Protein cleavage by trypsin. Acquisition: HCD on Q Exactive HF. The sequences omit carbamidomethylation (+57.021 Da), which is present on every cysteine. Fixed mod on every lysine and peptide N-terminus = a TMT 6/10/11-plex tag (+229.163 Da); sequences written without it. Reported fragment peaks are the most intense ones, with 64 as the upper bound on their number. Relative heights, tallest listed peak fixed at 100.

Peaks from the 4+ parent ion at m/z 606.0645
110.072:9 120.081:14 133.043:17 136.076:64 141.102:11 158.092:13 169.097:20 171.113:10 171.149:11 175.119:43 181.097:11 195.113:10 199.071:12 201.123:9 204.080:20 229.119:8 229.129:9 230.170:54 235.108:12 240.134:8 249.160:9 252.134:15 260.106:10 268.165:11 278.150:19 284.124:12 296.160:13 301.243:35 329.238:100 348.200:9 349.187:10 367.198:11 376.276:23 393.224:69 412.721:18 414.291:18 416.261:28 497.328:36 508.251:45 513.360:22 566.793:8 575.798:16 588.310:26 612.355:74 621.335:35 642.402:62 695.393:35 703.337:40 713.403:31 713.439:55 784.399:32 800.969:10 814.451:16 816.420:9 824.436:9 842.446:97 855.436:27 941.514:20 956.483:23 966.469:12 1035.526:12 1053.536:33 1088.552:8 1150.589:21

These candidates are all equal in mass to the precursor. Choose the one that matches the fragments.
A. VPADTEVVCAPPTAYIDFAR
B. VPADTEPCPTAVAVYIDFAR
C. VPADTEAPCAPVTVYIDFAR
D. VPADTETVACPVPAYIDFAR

Answer: A, VPADTEVVCAPPTAYIDFAR.

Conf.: firm
Assigned peaks: 120.081: Imm-F, 133.043: Imm-C(cam), 136.076: Imm-Y, 141.102: PA-CO internal, 158.092: y1-NH3, 169.097: PA internal, 175.119: y1, 195.113: PP internal, 201.123: EV-CO internal, 229.119: EV internal, 229.129: y2-NH3, 230.170: whole tag, 235.108: AY internal, 260.106: VC internal, 278.150: PPT-H2O internal, 284.124: PAD internal, 296.160: PPT internal, 301.243: a1, 329.238: b1, 367.198: APPT internal, 393.224: y3, 497.328: b3, 508.251: y4, 566.793: y10-H2O++, 575.798: y10++, 612.355: b4, 621.335: y5, 695.393: b5-H2O, 713.403: b5, 784.399: y6, 814.451: a6, 824.436: b6-H2O, 842.446: b6, 855.436: y7, 941.514: b7, 956.483: y8, 1035.526: y9-H2O, 1053.536: y9, 1150.589: y10
Probably mixed in: LAVEALSSLDGDLAGR/3 at m/z 606.01, with 414.291: b2, 416.261: y4, 513.360: b3, 588.310: y6, 642.402: b4, 703.337: y7, 713.439: b5, 816.420: y8